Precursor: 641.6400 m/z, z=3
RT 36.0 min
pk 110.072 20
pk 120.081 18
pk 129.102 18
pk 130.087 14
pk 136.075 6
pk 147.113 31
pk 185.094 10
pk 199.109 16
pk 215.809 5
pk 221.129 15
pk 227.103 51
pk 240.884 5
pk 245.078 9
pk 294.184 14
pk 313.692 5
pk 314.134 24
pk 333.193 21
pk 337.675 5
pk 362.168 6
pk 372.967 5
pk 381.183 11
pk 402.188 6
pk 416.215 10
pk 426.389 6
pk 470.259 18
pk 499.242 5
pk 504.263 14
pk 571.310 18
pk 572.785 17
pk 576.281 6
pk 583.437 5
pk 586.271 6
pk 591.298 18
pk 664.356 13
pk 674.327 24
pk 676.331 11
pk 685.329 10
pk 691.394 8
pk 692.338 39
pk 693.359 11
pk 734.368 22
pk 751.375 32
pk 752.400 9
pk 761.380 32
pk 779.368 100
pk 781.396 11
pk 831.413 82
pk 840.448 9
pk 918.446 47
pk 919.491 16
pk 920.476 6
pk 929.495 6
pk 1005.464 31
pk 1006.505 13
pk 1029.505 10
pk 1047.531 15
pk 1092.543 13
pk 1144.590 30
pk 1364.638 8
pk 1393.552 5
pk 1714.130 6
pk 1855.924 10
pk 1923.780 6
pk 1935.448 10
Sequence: (+42.01)-RTGFSTSPESPYTHWK
Confidence in the match: 99%
Modifications: acetylation on the N-terminus
Calculated mass: 1921.8959 Da
Precursor error: +1.2 ppm
Share of listed intensity explained: 65%
Bonds covered: 10 of 15
Protein match: Protein arginine N-methyltransferase 1 (PRMT1, Q99873)
Location: 298-313
Precursor neutral mass: 1921.898 Da
Order not fixed by the main ion series: R1-F4, P8-E9, Y12-T13
Fragment annotation:
pk 110.072 20 (imm. H)
pk 120.081 18 (imm. F)
pk 129.102 18 (y1-H2O)
pk 130.087 14 (y1-NH3)
pk 136.075 6 (imm. Y)
pk 147.113 31 (y1)
pk 185.094 10 (SP internal)
pk 199.109 16 (PE-CO internal)
pk 215.809 5 (?)
pk 221.129 15 (?)
pk 227.103 51 (PE internal)
pk 240.884 5 (?)
pk 245.078 9 (?)
pk 294.184 14 (?)
pk 313.692 5 (?)
pk 314.134 24 (SPE internal)
pk 333.193 21 (y2)
pk 337.675 5 (?)
pk 362.168 6 (?)
pk 372.967 5 (?)
pk 381.183 11 (b7-H2O(2+))
pk 402.188 6 (?)
pk 416.215 10 (y6(2+))
pk 426.389 6 (?)
pk 470.259 18 (y3)
pk 499.242 5 (?)
pk 504.263 14 (b4)
pk 571.310 18 (?)
pk 572.785 17 (y9(2+))
pk 576.281 6 (?)
pk 583.437 5 (?)
pk 586.271 6 (b11-H2O(2+))
pk 591.298 18 (b5)
pk 664.356 13 (?)
pk 674.327 24 (b6-H2O)
pk 676.331 11 (?)
pk 685.329 10 (?)
pk 691.394 8 (?)
pk 692.338 39 (b6)
pk 693.359 11 (?)
pk 734.368 22 (y5)
pk 751.375 32 (a7)
pk 752.400 9 (?)
pk 761.380 32 (?)
pk 779.368 100 (b7)
pk 781.396 11 (?)
pk 831.413 82 (y6)
pk 840.448 9 (?)
pk 918.446 47 (y7)
pk 919.491 16 (?)
pk 920.476 6 (?)
pk 929.495 6 (?)
pk 1005.464 31 (b9)
pk 1006.505 13 (?)
pk 1029.505 10 (?)
pk 1047.531 15 (?)
pk 1092.543 13 (?)
pk 1144.590 30 (?)
pk 1364.638 8 (?)
pk 1393.552 5 (?)
pk 1714.130 6 (?)
pk 1855.924 10 (?)
pk 1923.780 6 (?)
pk 1935.448 10 (?)

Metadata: The biological source of the sample is Homo sapiens. Proteins were digested with trypsin. These are HCD spectra.